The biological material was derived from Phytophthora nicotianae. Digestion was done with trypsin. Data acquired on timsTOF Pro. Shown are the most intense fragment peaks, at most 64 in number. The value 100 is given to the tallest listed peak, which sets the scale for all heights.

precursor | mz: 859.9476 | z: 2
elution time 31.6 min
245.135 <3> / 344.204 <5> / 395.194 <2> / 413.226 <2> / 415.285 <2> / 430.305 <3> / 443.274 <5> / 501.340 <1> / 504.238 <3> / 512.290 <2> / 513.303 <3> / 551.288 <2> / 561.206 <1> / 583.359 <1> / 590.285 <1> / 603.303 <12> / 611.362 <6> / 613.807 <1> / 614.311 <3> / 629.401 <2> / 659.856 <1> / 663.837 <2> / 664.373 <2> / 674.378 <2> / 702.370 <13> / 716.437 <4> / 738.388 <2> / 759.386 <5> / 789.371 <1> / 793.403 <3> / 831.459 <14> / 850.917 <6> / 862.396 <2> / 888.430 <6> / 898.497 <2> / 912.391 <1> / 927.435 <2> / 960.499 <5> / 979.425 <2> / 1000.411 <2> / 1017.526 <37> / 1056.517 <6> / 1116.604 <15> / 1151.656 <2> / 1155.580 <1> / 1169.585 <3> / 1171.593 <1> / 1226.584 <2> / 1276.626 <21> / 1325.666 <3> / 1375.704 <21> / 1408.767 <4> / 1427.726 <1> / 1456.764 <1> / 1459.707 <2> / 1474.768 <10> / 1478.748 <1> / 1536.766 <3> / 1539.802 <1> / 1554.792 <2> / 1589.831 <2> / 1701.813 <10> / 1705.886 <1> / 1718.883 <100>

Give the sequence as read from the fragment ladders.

The precursor sits at m/z 859.9476 with charge 2+, so the neutral mass is 1717.881 Da.

Beginning at water plus a proton (19.018), read the y ions from the C-terminus:
y? 430.305: +411.287 = unidentified residues
y? 501.340: +71.035 = A
y? 629.401: +128.061 = Q
y? 716.437: +87.036 = S
y? 831.459: +115.022 = a mass that would fit D
y? 960.499: +129.040 = E
y? 1017.526: +57.027 = G
y? 1116.604: +99.078 = V
y? 1276.626: +160.022 = C(+57.02)
y? 1375.704: +99.078 = V
y? 1474.768: +99.064 = V
Whole peptide (MH+) minus the last y ion: 244.12 = a gap (could be F + P, or L/I + M, in either order)

Take a proton (1.007) as the start and read the b series from the N-terminus:
b2 245.135: +244.128 = a gap (could be F + P, or L/I + M, in either order)
b3 344.204: +99.069 = V
b4 443.274: +99.070 = V
b5 603.303: +160.029 = C(+57.02)
b6 702.370: +99.067 = V
b7 759.386: +57.016 = G
b8 888.430: +129.044 = E
b? 1459.707: +571.277 = unidentified residues
Step from the final b ion to the whole peptide (MH+ - H2O): 241.17 = a gap (could be K + L/I, in either order)

b 1459.707 plus y 430.305 differs from the neutral mass plus two protons by 170.12 = a gap (could be A + V, or G + L/I, in either order)

Putting the steps together: {244.128}VVC(+57.02)VGE{115.022}SQA{170.12}{241.17}. This is not a full sequence.

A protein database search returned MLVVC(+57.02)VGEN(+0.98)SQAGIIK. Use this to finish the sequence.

244.128 Da is ML, whose residues add up to 244.125.
115.022 Da is N(+0.98), whose residues add up to 115.027.
170.12 Da is GI, whose residues add up to 170.106.
241.17 Da is IK, whose residues add up to 241.179.
The peptide's calculated mass is 1717.874 Da.

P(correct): 0.99
Assigned peaks:
  1718.883 p
  1017.526 y10
  1276.626 y12
  1375.704 y13
  1116.604 y11
  831.459 y8
  702.370 b6
  603.303 b5
  1474.768 y14
  888.430 b8
  443.274 b4
  759.386 b7
  960.499 y9
  344.204 b3
  716.437 y7
  245.135 b2
  430.305 y4
  629.401 y6
  674.378 a6
  1459.707 b14
  1554.792 b15-H2O
  501.340 y5
  1456.764 y14-H2O